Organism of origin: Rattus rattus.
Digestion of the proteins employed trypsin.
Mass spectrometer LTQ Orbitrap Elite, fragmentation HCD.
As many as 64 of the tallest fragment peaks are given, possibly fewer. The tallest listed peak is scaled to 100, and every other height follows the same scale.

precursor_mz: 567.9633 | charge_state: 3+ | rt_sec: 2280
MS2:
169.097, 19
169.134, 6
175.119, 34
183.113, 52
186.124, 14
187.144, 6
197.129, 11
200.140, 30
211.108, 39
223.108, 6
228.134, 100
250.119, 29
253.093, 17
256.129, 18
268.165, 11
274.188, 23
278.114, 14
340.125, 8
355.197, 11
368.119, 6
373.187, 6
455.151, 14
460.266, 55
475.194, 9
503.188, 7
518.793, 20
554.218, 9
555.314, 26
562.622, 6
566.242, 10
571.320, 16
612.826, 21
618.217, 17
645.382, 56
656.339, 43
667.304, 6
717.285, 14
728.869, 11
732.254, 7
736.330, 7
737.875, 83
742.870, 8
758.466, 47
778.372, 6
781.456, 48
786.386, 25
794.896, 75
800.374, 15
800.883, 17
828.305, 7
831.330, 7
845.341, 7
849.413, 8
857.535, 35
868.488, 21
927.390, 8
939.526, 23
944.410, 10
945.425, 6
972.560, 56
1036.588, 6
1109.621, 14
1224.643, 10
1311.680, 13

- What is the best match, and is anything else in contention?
  LNYSDHDVIK[Carbamidomethyl]WVR (probable, 90%)

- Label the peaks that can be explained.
  175.119 y1
200.140 a2
211.108 b2-NH3
228.134 b2
250.119 int NY-CO
253.093 int DH
274.188 y2
278.114 int NY
340.125 int SDH
368.119 int DHD
373.187 b3-H2O
455.151 int SDHD
460.266 y3
503.188 int YSDH
555.314 y8++
612.826 y9++
645.382 y4
656.339 y10++
728.869 y11-H2O++
737.875 y11++
758.466 y5
786.386 y12-NH3++
794.896 y12++
845.341 b7
857.535 y6
927.390 b8-NH3
944.410 b8
972.560 y7
1109.621 y8
1224.643 y9
1311.680 y10